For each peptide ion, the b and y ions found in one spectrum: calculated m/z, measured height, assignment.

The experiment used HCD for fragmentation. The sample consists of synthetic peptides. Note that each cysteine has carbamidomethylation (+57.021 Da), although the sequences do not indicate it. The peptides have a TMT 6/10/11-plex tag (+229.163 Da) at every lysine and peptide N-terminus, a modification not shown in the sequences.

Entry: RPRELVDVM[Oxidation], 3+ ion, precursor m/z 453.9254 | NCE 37
> 166.05	21 y1
> 193.64	1 b1++
> 265.12	3 y2
> 320.22	6 b3++
> 384.74	4 b4++
> 386.27	2 b1
> 441.28	6 b5++
> 490.81	13 b6++
> 548.33	100 b7++
> 597.86	3 b8++

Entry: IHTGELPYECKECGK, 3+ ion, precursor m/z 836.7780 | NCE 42
> 240.66	4 b2++
> 291.18	6 b3++
> 319.69	5 b4++
> 343.25	100 b1
> 376.28	37 y1
> 384.22	14 b5++
> 433.30	26 y2
> 440.76	5 b6++
> 480.31	49 b2
> 540.32	4 y5++
> 581.36	12 b3
> 593.33	36 y3
> 620.33	12 y6++
> 638.38	12 b4
> 684.85	6 y7++
> 722.37	27 y4
> 767.42	53 b5
> 814.91	22 y9++
> 871.45	6 y10++
> 880.51	20 b6
> 964.49	7 y12++
> 1083.54	6 y14++
> 1239.66	4 y6
> 1269.67	4 b9
> 1628.82	7 y9

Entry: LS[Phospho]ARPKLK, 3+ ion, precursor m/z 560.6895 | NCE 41
> 343.25	46 b1
> 369.20	6 b4++
> 376.28	46 y1
> 423.81	3 y3++
> 472.34	100 y4++
> 489.36	17 y2
> 550.39	15 y5++
> 585.91	76 y6++
> 943.67	29 y4

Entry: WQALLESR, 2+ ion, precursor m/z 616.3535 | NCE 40
> 175.12	73 y1
> 262.15	100 y2
> 391.19	6 y3
> 416.25	28 b1
> 504.28	7 y4
> 544.31	38 b2
> 615.35	60 b3
> 617.36	38 y5
> 688.40	13 y6
> 728.43	62 b4
> 816.46	21 y7
> 841.51	21 b5
> 970.56	14 b6
> 1057.59	11 b7

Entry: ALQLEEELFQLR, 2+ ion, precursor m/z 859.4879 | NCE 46
> 175.12	62 y1
> 288.20	12 y2
> 301.21	100 b1
> 414.29	46 b2
> 416.26	6 y3
> 542.35	55 b3
> 563.33	6 y4
> 655.43	19 b4
> 676.41	9 y5
> 784.48	20 b5
> 805.46	5 y6
> 913.52	16 b6
> 934.50	4 y7
> 1042.56	13 b7
> 1063.54	2 y8
> 1155.65	2 b8
> 1176.63	2 y9

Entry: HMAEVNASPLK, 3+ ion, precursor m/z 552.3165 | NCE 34
> 249.64	4 b2++
> 285.16	11 b3++
> 293.71	38 y3++
> 337.23	6 y4++
> 349.68	50 b4++
> 367.23	11 b1
> 376.28	40 y1
> 399.21	27 b5++
> 456.23	61 b6++
> 489.36	26 y2
> 491.75	30 b7++
> 498.27	10 b2
> 535.27	2 b8++
> 569.31	12 b3
> 586.41	100 y3
> 673.44	21 y4
> 698.35	34 b4
> 744.48	6 y5
> 797.42	14 b5
> 858.52	3 y6
> 911.46	6 b6
> 982.50	3 b7
> 1069.53	2 b8

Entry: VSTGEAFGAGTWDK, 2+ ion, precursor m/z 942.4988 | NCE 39
> 329.24	48 b1
> 376.28	100 y1
> 416.27	23 b2
> 491.30	19 y2
> 517.32	12 b3
> 574.34	10 b4
> 677.38	15 y3
> 703.38	36 b5
> 774.42	26 b6
> 778.43	6 y4
> 835.45	13 y5
> 906.49	5 y6
> 921.49	11 b7
> 963.51	12 y7
> 978.51	11 b8
> 1049.55	7 b9
> 1106.57	4 b10
> 1110.58	7 y8
> 1181.62	6 y9
> 1207.62	3 b11
> 1367.68	3 y11
> 1508.72	3 b13
> 1555.76	2 y13

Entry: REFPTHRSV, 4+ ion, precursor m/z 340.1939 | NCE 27
> 193.64	3 b1++
> 205.12	3 y2
> 249.64	13 y4++
> 258.16	37 b2++
> 331.69	100 b3++
> 361.22	24 y3
> 380.22	10 b4++
> 385.22	7 b7+++
> 414.23	11 b8+++
> 430.75	14 b5++
> 498.28	46 y4
> 499.27	16 b6++
> 599.33	7 y5

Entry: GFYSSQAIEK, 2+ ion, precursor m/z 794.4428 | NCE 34
> 287.19	44 b1
> 376.28	100 y1
> 434.26	68 b2
> 505.32	73 y2
> 597.32	42 b3
> 618.40	34 y3
> 684.36	39 b4
> 689.44	31 y4
> 771.39	18 b5
> 817.50	16 y5
> 899.45	54 b6
> 904.53	27 y6
> 970.48	64 b7
> 991.56	38 y7
> 1083.57	35 b8
> 1154.63	28 y8
> 1212.61	32 b9

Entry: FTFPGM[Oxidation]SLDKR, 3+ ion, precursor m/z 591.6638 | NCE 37
> 175.12	11 y1
> 266.69	100 y2++
> 324.21	3 y3++
> 377.24	10 b1
> 380.75	7 y4++
> 424.26	5 y5++
> 478.29	15 b2
> 532.38	11 y2
> 574.82	4 y8++
> 625.35	28 b3
> 647.40	2 y3
> 698.88	2 y10++
> 779.43	11 b5
> 799.94	2 b10++
> 847.52	2 y5
> 1148.63	1 y8
> 1241.61	2 b9
> 1396.75	2 y10

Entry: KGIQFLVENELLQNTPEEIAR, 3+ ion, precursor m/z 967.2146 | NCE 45
> 175.12	24 y1
> 246.16	6 y2
> 294.22	3 b1++
> 322.73	10 b2++
> 359.24	11 y3
> 379.27	28 b3++
> 443.30	100 b4++
> 488.28	11 y4
> 516.83	69 b5++
> 573.38	39 b6++
> 587.43	12 b1
> 617.33	2 y5
> 622.91	13 b7++
> 644.45	11 b2
> 687.43	10 b8++
> 714.38	16 y6
> 744.45	4 b9++
> 757.53	11 b3
> 808.97	2 b10++
> 815.43	3 y7
> 885.59	16 b4
> 929.47	6 y8
> 1032.66	9 b5
> 1057.53	4 y9
> 1145.74	5 b6
> 1170.61	4 y10
> 1244.81	1 b7
> 1283.70	2 y11

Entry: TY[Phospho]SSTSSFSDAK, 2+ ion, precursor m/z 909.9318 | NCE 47
> 331.22	71 b1
> 376.28	55 y1
> 447.31	100 y2
> 562.34	11 y3
> 574.25	15 b2
> 649.37	11 y4
> 661.28	12 b3
> 748.31	6 b4
> 796.44	5 y5
> 849.36	2 b5
> 883.47	4 y6
> 970.50	3 y7
> 1071.55	2 y8

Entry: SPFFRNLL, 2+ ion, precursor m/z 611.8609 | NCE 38
> 132.10	6 y1
> 245.19	10 y2
> 317.20	100 b1
> 359.23	2 y3
> 414.26	3 b2
> 432.75	56 b5++
> 453.76	3 y7++
> 489.77	36 b6++
> 515.33	5 y4
> 546.31	17 b7++
> 561.32	87 b3
> 662.40	8 y5
> 708.39	34 b4
> 809.47	7 y6
> 864.49	2 b5
> 906.52	77 y7

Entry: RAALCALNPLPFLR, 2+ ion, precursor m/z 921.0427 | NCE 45
> 175.12	100 y1
> 288.20	10 y2
> 386.27	25 b1
> 493.29	32 b7++
> 528.35	6 b3
> 532.32	27 y4
> 550.32	99 b8++
> 598.84	11 b9++
> 742.46	22 y6
> 872.50	30 b6
> 969.59	12 y8
> 985.58	16 b7
> 1040.63	7 y9
> 1099.62	46 b8
> 1200.66	11 y10
> 1313.74	6 y11
> 1455.81	12 y13